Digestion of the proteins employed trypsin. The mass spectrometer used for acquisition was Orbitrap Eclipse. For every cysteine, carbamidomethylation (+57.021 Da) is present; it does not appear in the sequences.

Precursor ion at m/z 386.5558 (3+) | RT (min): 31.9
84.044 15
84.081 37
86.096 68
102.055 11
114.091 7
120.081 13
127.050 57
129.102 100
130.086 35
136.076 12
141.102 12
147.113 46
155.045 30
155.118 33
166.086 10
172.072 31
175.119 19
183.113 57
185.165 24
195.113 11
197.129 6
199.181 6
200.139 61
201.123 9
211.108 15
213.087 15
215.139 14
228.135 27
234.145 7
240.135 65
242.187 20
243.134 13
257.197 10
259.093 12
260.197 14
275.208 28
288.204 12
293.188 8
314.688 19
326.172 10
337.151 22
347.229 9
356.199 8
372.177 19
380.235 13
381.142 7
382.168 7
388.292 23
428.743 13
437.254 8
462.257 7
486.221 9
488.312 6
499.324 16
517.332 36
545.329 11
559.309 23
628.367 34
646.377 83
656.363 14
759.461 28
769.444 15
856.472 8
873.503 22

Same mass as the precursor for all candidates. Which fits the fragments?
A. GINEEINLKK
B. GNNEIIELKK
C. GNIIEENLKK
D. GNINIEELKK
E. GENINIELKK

D

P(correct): 0.99
Annotated peaks:
  147.113 y(1)
  275.208 y(2)
  388.292 y(3)
  517.332 y(4)
  646.377 y(5)
  759.461 y(6)
  380.235 y(6)(2+)
  873.503 y(7)
  437.254 y(7)(2+)
  172.072 b(2)
  129.102 y(1)-18
  130.086 y(1)-17
  257.197 y(2)-18
  499.324 y(4)-18
  628.367 y(5)-18
  314.688 y(5)-18(2+)
  856.472 y(7)-17
  428.743 y(7)-17(2+)
  155.045 b(2)-17
  382.168 b(4)-17
  372.177 int(IEE)
  486.221 int(NIEE)
  84.044 imm. E-18
  84.081 imm. K-17
  86.096 imm. L/I
  102.055 imm. E